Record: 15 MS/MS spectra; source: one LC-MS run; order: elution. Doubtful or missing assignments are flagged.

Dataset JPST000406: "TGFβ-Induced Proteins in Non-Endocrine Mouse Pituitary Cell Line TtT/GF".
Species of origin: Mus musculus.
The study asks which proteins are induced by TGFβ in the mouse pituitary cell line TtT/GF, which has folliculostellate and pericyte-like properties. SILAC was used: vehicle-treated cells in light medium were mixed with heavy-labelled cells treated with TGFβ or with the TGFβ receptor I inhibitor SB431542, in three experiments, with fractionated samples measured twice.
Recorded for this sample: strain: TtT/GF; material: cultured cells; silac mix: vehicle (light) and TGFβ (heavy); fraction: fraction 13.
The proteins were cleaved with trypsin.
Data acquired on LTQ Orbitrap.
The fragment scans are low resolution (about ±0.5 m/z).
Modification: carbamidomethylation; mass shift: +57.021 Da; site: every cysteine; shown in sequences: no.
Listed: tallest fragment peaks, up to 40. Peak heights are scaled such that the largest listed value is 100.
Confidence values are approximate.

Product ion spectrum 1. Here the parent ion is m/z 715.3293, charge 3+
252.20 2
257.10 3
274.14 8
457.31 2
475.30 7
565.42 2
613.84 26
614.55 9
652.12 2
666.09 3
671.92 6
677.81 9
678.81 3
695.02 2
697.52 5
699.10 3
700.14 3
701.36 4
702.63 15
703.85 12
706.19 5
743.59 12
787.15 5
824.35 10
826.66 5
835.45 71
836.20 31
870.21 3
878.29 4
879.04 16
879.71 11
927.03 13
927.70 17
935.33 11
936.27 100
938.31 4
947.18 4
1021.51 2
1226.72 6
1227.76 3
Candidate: LCNSPSPQMNGK[Label:13C(6)]PCEGEAR[Label:13C(6)], almost certain
Observed mass: 2142.966 Da; Stretches of unproven order: Q8-K12, P13-E17, A18-R19
Fragment ions:
y2: 252.20
y7: 824.35
y12(2+): 695.02
y13(2+): 743.59
y14(2+): 787.15
y15(2+): 835.45
y16(2+): 879.04
y17(2+): 936.27
y18(3+): 677.81
b2: 274.14
b4: 475.30
b17(2+): 947.18
y17-18(2+): 927.03
b4-18: 457.31

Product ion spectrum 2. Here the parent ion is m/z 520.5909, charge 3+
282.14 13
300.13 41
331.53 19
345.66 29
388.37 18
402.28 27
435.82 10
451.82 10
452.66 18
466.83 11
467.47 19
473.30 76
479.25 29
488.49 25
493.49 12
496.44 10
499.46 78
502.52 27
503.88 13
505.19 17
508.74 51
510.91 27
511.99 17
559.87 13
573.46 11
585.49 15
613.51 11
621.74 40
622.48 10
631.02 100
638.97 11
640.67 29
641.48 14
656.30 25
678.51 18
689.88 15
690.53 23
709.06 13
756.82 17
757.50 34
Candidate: AAHSEGHITAGLDM[Oxidation]K[Label:13C(6)], almost certain
Observed mass: 1558.751 Da; Stretches of unproven order: H3-H7, G11-L12, M14-K15
Fragment ions:
y2: 300.13
y6: 656.30
y7: 757.50
y8(2+): 435.82
y13(3+): 473.30
b7(2+): 345.66
b8(2+): 402.28
b9(2+): 452.66
b10(2+): 488.49
b12(2+): 573.46
b13(2+): 631.02
y2-18: 282.14
b13-18(2+): 621.74

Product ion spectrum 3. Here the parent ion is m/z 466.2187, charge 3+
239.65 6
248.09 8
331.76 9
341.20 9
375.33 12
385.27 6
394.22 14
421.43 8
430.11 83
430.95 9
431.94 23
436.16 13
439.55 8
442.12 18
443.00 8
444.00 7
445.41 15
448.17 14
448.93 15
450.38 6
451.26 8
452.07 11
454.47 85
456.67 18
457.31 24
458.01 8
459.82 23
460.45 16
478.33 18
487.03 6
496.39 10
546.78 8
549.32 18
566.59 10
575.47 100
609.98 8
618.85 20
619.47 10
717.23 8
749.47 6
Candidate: CSGTELSLAHCR[Label:13C(6)], almost certain
Observed mass: 1395.634 Da; Stretches of unproven order: S7-L8, C11-R12
Fragment ions:
y2: 341.20
y3: 478.33
y3(2+): 239.65
y4: 549.32
y6: 749.47
y6(2+): 375.33
y7(2+): 431.94
y8(2+): 496.39
y9(2+): 546.78
y10(2+): 575.47
y11(2+): 618.85
b2: 248.09
b7-18: 717.23
b9-18(2+): 451.26

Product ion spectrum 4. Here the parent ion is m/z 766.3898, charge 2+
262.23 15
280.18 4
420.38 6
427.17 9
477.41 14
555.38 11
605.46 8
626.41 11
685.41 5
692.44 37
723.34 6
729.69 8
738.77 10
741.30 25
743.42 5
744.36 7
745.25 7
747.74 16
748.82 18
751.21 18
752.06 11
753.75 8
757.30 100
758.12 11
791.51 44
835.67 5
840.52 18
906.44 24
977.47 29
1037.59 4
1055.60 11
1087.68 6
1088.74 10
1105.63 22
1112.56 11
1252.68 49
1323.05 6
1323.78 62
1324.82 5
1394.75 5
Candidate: HAAFQADVSQGPAAR[Label:13C(6)], almost certain
Observed mass: 1530.765 Da; Stretches of unproven order: P12-R15
Fragment ions:
y4: 420.38
y5: 477.41
y6: 605.46
y7: 692.44
y8: 791.51
y9: 906.44
y10: 977.47
y11: 1105.63
y12: 1252.68
y13: 1323.78
y14: 1394.75
b3: 280.18
b4: 427.17
b5: 555.38
b6: 626.41
b7: 741.30
b8: 840.52
b10: 1055.60
b11: 1112.56
y11-18: 1087.68
b3-18: 262.23
b7-18: 723.34
b10-18: 1037.59
prec-18(2+): 757.30
y13 M+1: 1324.82

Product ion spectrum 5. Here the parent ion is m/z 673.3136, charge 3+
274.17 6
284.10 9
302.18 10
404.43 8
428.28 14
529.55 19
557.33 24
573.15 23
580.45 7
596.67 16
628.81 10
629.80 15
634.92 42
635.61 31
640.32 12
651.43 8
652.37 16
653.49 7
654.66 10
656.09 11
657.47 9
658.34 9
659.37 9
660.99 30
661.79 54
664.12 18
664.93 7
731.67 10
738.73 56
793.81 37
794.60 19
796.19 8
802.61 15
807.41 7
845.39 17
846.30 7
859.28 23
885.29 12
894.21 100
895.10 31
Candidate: DWIQHQNTSTHIESCR[Label:13C(6)], highly likely
Observed mass: 2016.919 Da; Stretches of unproven order: D1-W2, H5-T10, H11-I12, S14-R16
Fragment ions:
y3: 428.28
y4: 557.33
y6: 807.41
y12(2+): 738.73
y13(2+): 802.61
y14(2+): 859.28
y14(3+): 573.15
b2: 302.18
b12(2+): 731.67
b13(2+): 796.19
y11-18(2+): 660.99
b2-18: 284.10
a2: 274.17
y5-18 or a5: 652.37

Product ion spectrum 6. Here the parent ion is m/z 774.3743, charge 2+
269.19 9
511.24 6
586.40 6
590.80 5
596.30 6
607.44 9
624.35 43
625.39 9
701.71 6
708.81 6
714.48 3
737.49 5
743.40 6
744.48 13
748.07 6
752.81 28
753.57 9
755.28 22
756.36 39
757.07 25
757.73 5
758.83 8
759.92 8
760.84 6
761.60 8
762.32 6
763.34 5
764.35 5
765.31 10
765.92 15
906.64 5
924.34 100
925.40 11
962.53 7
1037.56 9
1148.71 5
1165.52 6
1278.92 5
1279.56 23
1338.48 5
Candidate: MHNQIPQITCDGK[Label:13C(6)], almost certain
Observed mass: 1546.734 Da; Stretches of unproven order: P6-I8, T9-D11, G12-K13
Fragment ions:
y5: 586.40
y8: 924.34
y9: 1037.56
y10: 1165.52
y11: 1279.56
y12(2+): 708.81
b2: 269.19
b4: 511.24
b5: 624.35
b8: 962.53
b11: 1338.48
y10-17: 1148.71
b5-17: 607.44
a5: 596.30
prec-18(2+): 765.31
b5 M+1: 625.39
y8 M+1: 925.40

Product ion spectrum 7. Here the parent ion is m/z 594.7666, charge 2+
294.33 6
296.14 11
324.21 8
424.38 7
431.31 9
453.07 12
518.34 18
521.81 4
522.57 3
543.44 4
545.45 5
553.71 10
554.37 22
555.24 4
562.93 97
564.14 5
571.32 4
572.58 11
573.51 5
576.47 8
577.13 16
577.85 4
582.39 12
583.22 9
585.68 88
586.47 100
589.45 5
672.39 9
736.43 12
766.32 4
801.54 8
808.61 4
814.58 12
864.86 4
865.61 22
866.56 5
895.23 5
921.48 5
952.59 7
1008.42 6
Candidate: CYEM[Oxidation]ASHLR[Label:13C(6)], almost certain
Observed mass: 1187.519 Da; Stretches of unproven order: C1-Y2
Fragment ions:
y2: 294.33
y3: 431.31
y4: 518.34
y5: 589.45
y6: 736.43
y7: 865.61
b2: 324.21
b3: 453.07
b7: 895.23
b8: 1008.42
y5-18: 571.32
a2: 296.14
prec-18(2+): 585.68
y7 M+1: 866.56

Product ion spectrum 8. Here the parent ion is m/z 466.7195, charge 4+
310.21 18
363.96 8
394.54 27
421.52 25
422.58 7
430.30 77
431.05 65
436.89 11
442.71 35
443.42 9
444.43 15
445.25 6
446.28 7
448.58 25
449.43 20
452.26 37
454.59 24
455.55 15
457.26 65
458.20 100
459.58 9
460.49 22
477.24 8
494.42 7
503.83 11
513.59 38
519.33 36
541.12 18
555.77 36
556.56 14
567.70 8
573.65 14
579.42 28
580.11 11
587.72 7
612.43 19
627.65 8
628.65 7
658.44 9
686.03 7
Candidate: none found
Observed mass: 1862.849 Da

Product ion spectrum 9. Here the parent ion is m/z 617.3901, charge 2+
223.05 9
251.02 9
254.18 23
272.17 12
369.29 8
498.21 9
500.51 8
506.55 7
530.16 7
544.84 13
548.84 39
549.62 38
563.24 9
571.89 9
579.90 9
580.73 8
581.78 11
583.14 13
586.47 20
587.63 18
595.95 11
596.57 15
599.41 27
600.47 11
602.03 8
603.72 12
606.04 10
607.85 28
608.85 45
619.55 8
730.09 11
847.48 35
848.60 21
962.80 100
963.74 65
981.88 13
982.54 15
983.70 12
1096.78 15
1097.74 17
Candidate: HK[Label:13C(6)]DIDILIVR[Label:13C(6)], almost certain
Observed mass: 1232.766 Da; Stretches of unproven order: L7-R10
Fragment ions:
y4: 506.55
y5: 619.55
y7: 847.48
y8: 962.80
y9: 1096.78
y9(2+): 548.84
b2: 272.17
b4: 500.51
b2-18: 254.18
b3-18: 369.29
y7 M+1: 848.60
y8 M+1: 963.74

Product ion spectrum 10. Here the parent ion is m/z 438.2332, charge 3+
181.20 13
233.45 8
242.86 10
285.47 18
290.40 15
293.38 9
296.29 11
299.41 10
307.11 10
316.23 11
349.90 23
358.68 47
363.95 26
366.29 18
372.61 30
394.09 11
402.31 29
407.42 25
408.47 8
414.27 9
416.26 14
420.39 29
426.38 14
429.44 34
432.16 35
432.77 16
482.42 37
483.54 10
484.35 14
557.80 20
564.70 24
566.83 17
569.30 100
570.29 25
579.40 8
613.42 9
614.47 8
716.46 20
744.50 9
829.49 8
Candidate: HK[Label:13C(6)]PDLFSWDR[Label:13C(6)], almost certain
Observed mass: 1311.678 Da; Stretches of unproven order: H1-D4
Fragment ions:
y1: 181.20
y2: 296.29
y3: 482.42
y4: 569.30
y4(2+): 285.47
y5: 716.46
y5(2+): 358.68
y6: 829.49
b4: 484.35
b4(2+): 242.86
b5(2+): 299.41
b6: 744.50
b7(2+): 416.26
b9(2+): 566.83
y5-18(2+): 349.90
b5-18(2+): 290.40
b6-18(2+): 363.95
b7-18(2+): 407.42
prec-18(3+): 432.16
y3 M+1: 483.54
y4 M+1: 570.29

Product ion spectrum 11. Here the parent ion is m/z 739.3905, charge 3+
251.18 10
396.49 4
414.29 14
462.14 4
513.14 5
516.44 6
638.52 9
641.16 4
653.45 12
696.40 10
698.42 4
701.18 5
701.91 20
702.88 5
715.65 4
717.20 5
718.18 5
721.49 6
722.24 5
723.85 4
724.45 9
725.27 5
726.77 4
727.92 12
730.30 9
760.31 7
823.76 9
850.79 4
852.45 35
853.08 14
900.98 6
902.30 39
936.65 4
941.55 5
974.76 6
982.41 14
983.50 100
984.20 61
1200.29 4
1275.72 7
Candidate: IHYVGQNEPELLVAHAYTR[Label:13C(6)], almost certain
Observed mass: 2215.150 Da; Stretches of unproven order: G5-Q6, N7-E8, P9-L11, L12-V13, H15-R19
Fragment ions:
y5: 653.45
y6: 724.45
y8: 936.65
y11: 1275.72
y11(2+): 638.52
y15(2+): 852.45
y16(2+): 902.30
y17(2+): 983.50
y18(3+): 701.91
b2: 251.18
b3: 414.29
b6: 698.42
b8: 941.55
b11(2+): 641.16
y17-18(2+): 974.76
y14(2+) or y7: 823.76
y6 M+1: 725.27

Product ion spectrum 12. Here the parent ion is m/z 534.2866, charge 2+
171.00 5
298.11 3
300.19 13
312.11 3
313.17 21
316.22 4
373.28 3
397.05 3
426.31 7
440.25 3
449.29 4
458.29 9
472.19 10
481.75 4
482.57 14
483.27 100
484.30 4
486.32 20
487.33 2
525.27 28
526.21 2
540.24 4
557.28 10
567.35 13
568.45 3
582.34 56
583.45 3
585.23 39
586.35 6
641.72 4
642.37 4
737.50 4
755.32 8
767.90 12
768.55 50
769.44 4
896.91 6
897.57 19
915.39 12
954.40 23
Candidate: LGEWVGLCK[Label:13C(6)], almost certain
Observed mass: 1066.559 Da; Stretches of unproven order: none
Fragment ions:
y2: 313.17
y3: 426.31
y4: 483.27
y5: 582.34
y6: 768.55
y7: 897.57
y7(2+): 449.29
y8: 954.40
b2: 171.00
b3: 300.19
b4: 486.32
b5: 585.23
b6: 642.37
b7: 755.32
b8: 915.39
b5-18: 567.35
b7-18: 737.50
a4: 458.29
a5: 557.28
prec-18(2+): 525.27
y4 M+1: 484.30
b4 M+1: 487.33
b5-18 M+1: 568.45
y5 M+1: 583.45
b5 M+1: 586.35
y6 M+1: 769.44

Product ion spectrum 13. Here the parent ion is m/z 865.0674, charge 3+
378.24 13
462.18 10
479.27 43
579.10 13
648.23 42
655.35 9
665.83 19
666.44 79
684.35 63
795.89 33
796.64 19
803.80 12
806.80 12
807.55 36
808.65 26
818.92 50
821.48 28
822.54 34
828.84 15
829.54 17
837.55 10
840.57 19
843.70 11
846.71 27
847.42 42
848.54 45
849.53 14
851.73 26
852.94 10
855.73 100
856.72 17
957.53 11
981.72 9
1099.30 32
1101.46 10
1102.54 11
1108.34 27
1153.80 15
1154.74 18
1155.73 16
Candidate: no peptide assigned
Observed mass: 2592.180 Da

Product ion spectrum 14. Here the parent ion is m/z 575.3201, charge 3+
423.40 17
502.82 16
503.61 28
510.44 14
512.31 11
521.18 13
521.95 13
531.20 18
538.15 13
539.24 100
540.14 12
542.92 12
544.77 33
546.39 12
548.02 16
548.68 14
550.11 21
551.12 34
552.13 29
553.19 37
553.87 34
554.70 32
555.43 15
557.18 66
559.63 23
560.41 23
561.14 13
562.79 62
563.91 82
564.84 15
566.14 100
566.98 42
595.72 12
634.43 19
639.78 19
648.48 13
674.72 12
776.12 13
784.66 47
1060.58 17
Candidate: no peptide assigned
Observed mass: 1722.938 Da

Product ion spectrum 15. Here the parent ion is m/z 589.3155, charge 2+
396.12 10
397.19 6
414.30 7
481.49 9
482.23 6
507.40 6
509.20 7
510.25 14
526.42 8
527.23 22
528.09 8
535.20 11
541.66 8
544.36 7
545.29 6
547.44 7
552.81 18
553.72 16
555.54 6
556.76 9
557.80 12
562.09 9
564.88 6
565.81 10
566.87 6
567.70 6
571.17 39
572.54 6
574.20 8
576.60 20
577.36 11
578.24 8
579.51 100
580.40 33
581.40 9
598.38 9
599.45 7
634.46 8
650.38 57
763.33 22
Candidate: no confident match
Observed mass: 1176.616 Da